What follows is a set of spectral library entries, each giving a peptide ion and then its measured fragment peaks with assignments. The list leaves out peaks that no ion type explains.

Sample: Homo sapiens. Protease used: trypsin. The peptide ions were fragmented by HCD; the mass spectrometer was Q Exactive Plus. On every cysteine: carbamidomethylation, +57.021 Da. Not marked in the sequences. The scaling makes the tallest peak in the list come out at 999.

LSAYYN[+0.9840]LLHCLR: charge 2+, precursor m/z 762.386
(1252.606,102) y9+
(1089.557,542) y8+
(926.486,659) y7+
(811.458,377) y6+
(698.376,324) y5+
(585.289,298) y4+
(545.281,77) y8++
(448.234,253) y3+
(435.225,70) b4+
(407.229,96) a4+
(342.202,224) internal N[+0.9840]LL
(322.141,82) internal SAY
(288.202,348) y2+
(254.149,562) b3-H2O+
(229.118,909) internal N[+0.9840]L
(201.123,562) b2+
(183.112,390) b2-H2O+
(175.119,493) y1+
(173.128,350) a2+
(136.076,999) Imm-Y
(110.072,287) Imm-H
Confidence: 99%

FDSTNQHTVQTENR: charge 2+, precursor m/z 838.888
(1226.592,204) y10+
(1158.519,61) b10+
(1112.544,211) y9+
(1095.527,101) y9-NH3+
(1030.458,115) b9+
(1012.453,85) b9-H2O+
(984.484,993) y8+
(967.459,85) y8-NH3+
(966.472,113) y8-H2O+
(931.392,154) b8+
(913.378,60) b8-H2O+
(847.426,999) y7+
(830.368,769) parent-NH3++
(829.877,416) parent-H2O++
(813.320,60) b7-NH3+
(765.350,114) y13++
(756.344,72) y13-H2O++
(746.377,539) y6+
(707.836,789) y12++
(699.326,244) y12-NH3++
(698.833,213) y12-H2O++
(693.286,107) b6+
(664.321,126) y11++
(655.811,65) y11-NH3++
(647.310,554) y5+
(630.287,68) b11++
(629.298,68) y5-H2O+
(613.799,134) y10++
(605.286,86) y10-NH3++
(565.227,78) b5+
(548.266,75) y9-NH3++
(547.773,109) y9-H2O++
(547.212,63) b5-H2O+
(519.252,374) y4+
(492.745,160) y8++
(483.742,92) y8-H2O++
(433.171,94) b4-H2O+
(418.204,127) y3+
(350.134,123) b3+
(332.124,82) b3-H2O+
(289.161,464) y2+
(272.135,105) y2-NH3+
(263.102,252) b2+
(243.109,75) internal NQ
(235.108,119) a2+
(175.119,290) y1+
(120.081,339) Imm-F
(110.072,170) Imm-H
Confidence: 99%

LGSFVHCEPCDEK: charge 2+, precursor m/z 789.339
(1302.517,378) b11+
(1187.482,42) b10+
(1173.464,59) y9+
(1074.397,435) y8+
(937.331,244) y7+
(930.411,385) b8+
(801.364,155) b7+
(732.793,126) y12++
(704.285,47) y11++
(648.266,560) y5+
(641.340,246) b6+
(630.253,44) y5-H2O+
(613.345,117) a6+
(587.240,58) y9++
(551.211,47) y4+
(537.704,264) y8++
(427.137,127) internal HCE
(409.126,43) internal HCE-H2O
(391.181,274) y3+
(387.202,66) b4-H2O+
(373.119,202) internal PCD
(298.096,70) internal HC
(292.126,42) internal GSF
(276.155,915) y2+
(274.118,52) internal GSF-H2O
(258.144,999) b3+
(258.090,57) internal PC
(240.134,197) b3-H2O+
(237.134,42) internal VH
(147.112,421) y1+
(130.086,281) y1-NH3+
(129.102,505) y1-H2O+
(120.081,182) Imm-F
(110.072,316) Imm-H
Confidence: 99%

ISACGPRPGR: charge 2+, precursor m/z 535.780
(957.461,147) y9+
(940.440,856) y9-NH3+
(896.440,257) b9+
(870.434,75) y8+
(853.405,429) y8-NH3+
(782.371,401) y7-NH3+
(742.364,362) b7+
(639.368,149) y6+
(622.342,779) y6-NH3+
(582.346,60) y5+
(565.320,237) y5-NH3+
(526.775,749) parent-H2O++
(479.238,999) y9++
(470.726,61) y9-NH3++
(435.721,442) y8++
(432.191,64) b4+
(427.210,76) y8-NH3++
(400.201,278) y7++
(391.690,335) y7-NH3++
(329.193,992) y3+
(320.187,319) y6++
(319.106,69) internal SAC
(291.677,150) y5++
(272.161,68) b3+
(254.149,363) b3-H2O+
(232.075,87) internal AC
(201.123,412) b2+
(183.112,298) b2-H2O+
(175.119,724) y1+
(173.129,350) a2+
(158.092,183) y1-NH3+
(133.043,324) Imm-C(cam)
(112.087,215) Imm-R-NH3
Confidence: 99%